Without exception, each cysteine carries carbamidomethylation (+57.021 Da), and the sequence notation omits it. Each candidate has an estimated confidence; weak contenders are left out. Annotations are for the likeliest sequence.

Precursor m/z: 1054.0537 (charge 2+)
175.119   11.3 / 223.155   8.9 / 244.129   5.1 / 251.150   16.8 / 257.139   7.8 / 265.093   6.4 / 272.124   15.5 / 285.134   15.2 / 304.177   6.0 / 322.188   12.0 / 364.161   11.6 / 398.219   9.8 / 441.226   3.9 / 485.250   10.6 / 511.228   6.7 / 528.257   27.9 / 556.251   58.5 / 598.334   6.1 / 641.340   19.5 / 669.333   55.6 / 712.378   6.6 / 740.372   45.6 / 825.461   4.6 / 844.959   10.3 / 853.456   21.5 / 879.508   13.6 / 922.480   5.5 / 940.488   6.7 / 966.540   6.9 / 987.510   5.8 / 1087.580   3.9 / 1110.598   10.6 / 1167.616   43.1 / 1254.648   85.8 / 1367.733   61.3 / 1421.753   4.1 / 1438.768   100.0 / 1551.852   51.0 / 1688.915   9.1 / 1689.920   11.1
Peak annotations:
y1 +R 175.119
y2 +F 322.188
y3 +Y 485.250
y4 +L 598.334
y7 +PLA 879.508
y8 +S 966.540
y10 +GS 1110.598
y11 +G 1167.616
y12 +S 1254.648
y13 +L 1367.733
y14 +A 1438.768
y15 +L 1551.852
y16 +H 1688.915
y16++ 844.959
b3 +DGV 272.124
b5 +FH 556.251
b6 +L 669.333
b7 +A 740.372
b8 +L 853.456
b9 +S 940.488
y2-H2O 304.177
y14-NH3 1421.753
b9-H2O 922.480
a3 244.129
a5 528.257
a6 641.340
a7 712.378
a8 825.461
HL-CO internal 223.155
HL internal 251.150
FH-CO internal 257.139
FH internal 285.134
FHL internal 398.219
GVFH internal 441.226
y16 M+1 1689.920
Putative IDs: {"DGVFHLALSGGSSPLALYFR": "99%"}
Error: +1.4 ppm | Matched intensity: 96% | Bonds covered: 14 of 19 | From protein: GDH/6PGL endoplasmic bifunctional protein (h6pd, A0A8P4G5N0) | Location: 582-601 | Measured neutral mass: 2106.093 Da | Order not shown by the fragments: D1-V3, G11-S12, P14-A16

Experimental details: The origin of the sample is Dicentrarchus labrax. Experimental condition: material: liver; time: 85 days of feeding. Digested with trypsin. Spectra from Q Exactive.